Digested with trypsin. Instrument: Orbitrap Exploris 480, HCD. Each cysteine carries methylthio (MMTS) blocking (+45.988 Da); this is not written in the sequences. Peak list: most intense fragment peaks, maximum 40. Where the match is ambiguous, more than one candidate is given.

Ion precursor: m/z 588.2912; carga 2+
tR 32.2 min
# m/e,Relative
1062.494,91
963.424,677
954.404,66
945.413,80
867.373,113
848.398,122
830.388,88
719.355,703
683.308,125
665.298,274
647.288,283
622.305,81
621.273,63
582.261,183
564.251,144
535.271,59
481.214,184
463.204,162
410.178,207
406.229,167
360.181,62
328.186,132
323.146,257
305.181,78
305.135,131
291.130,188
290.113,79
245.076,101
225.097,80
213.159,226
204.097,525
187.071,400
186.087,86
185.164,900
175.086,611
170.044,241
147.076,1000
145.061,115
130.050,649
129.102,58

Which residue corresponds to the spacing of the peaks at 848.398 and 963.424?
Here the gap is 115.026, a match for aspartate (D) with its residue mass of 115.027.

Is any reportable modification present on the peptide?
No, none to report.

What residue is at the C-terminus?
Residue: lysine (K).

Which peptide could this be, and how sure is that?
* LVDEPSETGTK: confident

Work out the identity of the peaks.
129.102 → y1-H2O
185.164 → a2
213.159 → b2
305.181 → y3
328.186 → b3
360.181 → y7^2+
406.229 → y4
535.271 → y5
622.305 → y6
719.355 → y7
830.388 → y8-H2O
848.398 → y8
945.413 → y9-H2O
963.424 → y9
1062.494 → y10